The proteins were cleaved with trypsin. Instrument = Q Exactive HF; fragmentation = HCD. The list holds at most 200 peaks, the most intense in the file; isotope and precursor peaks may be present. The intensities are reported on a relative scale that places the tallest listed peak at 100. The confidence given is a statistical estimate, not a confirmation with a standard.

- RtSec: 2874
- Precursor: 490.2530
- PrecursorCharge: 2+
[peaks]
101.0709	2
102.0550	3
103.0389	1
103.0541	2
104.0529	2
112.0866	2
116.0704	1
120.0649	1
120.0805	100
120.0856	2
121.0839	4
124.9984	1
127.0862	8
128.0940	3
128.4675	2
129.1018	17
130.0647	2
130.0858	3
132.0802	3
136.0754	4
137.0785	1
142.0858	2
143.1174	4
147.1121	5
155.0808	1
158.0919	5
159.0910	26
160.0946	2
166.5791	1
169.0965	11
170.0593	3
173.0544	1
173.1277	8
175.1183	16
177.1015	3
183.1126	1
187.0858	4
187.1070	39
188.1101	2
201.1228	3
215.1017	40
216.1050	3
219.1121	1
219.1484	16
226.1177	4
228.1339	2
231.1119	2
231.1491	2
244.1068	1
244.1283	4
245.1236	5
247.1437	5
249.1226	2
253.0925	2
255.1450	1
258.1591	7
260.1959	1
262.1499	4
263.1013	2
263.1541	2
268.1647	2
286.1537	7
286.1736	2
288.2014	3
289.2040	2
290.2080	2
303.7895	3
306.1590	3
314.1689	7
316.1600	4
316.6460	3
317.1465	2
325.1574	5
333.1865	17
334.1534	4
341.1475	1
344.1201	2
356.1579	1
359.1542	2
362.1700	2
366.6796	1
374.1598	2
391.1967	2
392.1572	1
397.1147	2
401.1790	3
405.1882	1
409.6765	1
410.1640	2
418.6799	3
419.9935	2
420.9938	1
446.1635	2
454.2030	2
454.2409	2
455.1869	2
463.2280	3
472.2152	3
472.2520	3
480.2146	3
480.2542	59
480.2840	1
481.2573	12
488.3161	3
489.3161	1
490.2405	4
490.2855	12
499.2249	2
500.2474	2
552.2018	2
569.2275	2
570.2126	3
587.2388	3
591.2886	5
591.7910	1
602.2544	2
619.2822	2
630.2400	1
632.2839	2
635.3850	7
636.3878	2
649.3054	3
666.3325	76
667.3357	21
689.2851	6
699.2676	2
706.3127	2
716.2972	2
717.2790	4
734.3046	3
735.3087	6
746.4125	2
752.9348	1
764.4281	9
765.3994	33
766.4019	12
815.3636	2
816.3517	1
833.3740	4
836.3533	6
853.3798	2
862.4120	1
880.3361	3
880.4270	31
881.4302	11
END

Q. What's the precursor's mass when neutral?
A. 978.491 Da, obtained as 2 × (m/z − 1.00728).

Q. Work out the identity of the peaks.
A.
- 120.0805: immonium F
- 666.3325: y5
- 480.2542: y4
- 215.1017: b2
- 187.1070: a2
- 765.3994: y6
- 880.4270: y7
- 159.0910: immonium W
- 667.3357: y5+i
- 333.1865: y3
- 175.1183: y1
- 766.4019: y6+i
- 481.2573: y4+i
- 881.4302: y7+i
- 314.1689: b3
- 258.1591: VW-CO internal
- 286.1537: VW internal
- 325.1574: y5-NH3^2
- 245.1236: y2-NH3
- 158.0919: y1-NH3
- 121.0839: immonium F+i
- 262.1499: y2
- 334.1534: WF internal
- 316.1600: y3-NH3
- 401.1790: DVW internal
- 306.1590: WF-CO internal
- 463.2280: y4-NH3
- 216.1050: b2+i
- 472.2520: a4
- 649.3054: y5-NH3
- 188.1101: a2+i
- 286.1736: a3
- 160.0946: immonium W+i
- 500.2474: b4
- 112.0866: immonium R-NH3
- 263.1541: y2+i
- 219.1121: FA internal
- 862.4120: y7-H2O
- 405.1882: WFA internal

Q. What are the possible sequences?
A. VDVWFASR - 99%

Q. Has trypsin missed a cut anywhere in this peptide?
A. Missed cleavages: none.

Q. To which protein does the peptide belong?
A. Large ribosomal subunit protein uL6 (LOC116300284, A0A6P8IC26, Actinia tenebrosa), residues 55 to 62.